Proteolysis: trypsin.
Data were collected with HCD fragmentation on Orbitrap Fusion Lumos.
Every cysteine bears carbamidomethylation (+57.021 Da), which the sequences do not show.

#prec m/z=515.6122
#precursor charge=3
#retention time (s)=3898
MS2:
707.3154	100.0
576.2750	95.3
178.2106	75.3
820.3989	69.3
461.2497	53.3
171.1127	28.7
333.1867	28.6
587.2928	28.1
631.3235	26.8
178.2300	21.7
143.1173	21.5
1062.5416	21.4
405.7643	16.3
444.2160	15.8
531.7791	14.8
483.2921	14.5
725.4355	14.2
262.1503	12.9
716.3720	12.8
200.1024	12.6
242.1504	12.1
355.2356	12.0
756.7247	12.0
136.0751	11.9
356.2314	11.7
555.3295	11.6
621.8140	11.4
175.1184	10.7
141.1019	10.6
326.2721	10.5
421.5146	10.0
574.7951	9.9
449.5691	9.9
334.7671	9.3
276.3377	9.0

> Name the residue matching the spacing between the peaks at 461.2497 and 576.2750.
The residue mass of aspartate (D) is 115.0269, which matches the gap of 115.0253.

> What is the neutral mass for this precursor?
Subtract 1.00728 from the m/z and multiply the result by 3: 1543.815 Da.

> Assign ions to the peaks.
  175.1184 y1
  262.1503 y2
  333.1867 y3
  461.2497 y4
  576.2750 y5
  707.3154 y6
  820.3989 y7
  1062.5416 y8
  531.7791 y8++
  631.3235 y10++
  716.3720 y12++
  171.1127 b2
  355.2356 b4
  483.2921 b5
  725.4355 b6
  444.2160 y4-NH3
  587.2928 y9-NH3++
  143.1173 a2
  200.1024 int. AQ
  242.1504 int. GLA
  356.2314 int. K[+114.0429]L
  555.3295 int. LAQK[+114.0429]

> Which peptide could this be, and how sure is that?
LGLAQK[+114.0429]LMDQASR [near certain]

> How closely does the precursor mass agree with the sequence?
Taking 515.6120 as the calculated m/z, the error equals +0.5 ppm.

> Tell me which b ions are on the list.
b2, b4, b5 and b6.

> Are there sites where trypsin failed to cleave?
No, none.